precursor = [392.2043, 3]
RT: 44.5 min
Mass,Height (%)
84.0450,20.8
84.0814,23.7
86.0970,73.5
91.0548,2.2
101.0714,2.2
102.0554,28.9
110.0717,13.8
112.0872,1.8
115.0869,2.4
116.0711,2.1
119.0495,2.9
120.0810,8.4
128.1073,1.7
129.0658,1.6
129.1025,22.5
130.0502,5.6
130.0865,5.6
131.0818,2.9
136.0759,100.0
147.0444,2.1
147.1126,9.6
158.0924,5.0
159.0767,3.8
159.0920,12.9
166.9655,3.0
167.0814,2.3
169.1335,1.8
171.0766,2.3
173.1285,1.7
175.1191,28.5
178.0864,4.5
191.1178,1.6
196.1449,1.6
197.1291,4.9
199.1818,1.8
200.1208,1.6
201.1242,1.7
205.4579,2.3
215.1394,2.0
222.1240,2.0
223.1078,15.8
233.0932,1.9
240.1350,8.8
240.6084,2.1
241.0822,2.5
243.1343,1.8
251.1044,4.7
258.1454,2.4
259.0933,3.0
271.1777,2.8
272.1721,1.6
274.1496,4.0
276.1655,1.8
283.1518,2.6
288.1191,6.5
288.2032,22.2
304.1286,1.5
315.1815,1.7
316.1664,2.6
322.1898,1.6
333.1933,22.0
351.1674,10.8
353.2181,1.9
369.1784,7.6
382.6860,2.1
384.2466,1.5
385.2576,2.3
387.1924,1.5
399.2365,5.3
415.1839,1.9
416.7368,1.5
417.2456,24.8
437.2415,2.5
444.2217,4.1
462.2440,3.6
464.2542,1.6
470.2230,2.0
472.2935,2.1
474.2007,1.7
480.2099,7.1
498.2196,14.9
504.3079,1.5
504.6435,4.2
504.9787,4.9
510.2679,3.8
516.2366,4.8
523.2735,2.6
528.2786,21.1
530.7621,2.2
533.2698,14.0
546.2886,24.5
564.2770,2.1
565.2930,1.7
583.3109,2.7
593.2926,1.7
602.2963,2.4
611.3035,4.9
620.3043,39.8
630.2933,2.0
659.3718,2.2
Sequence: EKEELEEIR - firm
Mods: none
Formula: C49H83N13O20
Explained intensity: 42%
Backbone bonds with an ion: 6 of 8
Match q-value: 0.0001
From protein: RNA-binding protein 25 (RBM25, P49756)
Location: 539-547
Organism: Homo sapiens
Measured neutral mass: 1173.591 Da
Order not shown by the fragments: E1-K2
Marked peaks: {"84.05": "Imm-E-H2O", "84.08": "Imm-K-NH3", "86.10": "Imm-L/I", "102.06": "a1", "112.09": "Imm-R-NH3", "158.09": "y1-NH3", "175.12": "y1", "200.12": "y3-H2O++", "240.14": "b2-H2O", "258.15": "b2", "271.18": "y2-NH3", "288.20": "y2", "369.18": "b3-H2O", "399.24": "y3-H2O", "417.25": "y3", "498.22": "b4-H2O", "528.28": "y4-H2O", "546.29": "y4", "611.30": "b5-H2O", "659.37": "y5"}

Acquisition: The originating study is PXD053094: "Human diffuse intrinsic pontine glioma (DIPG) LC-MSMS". The biological material was derived from Homo sapiens. Digestion protease: trypsin. Acquisition: HCD on Q Exactive HF.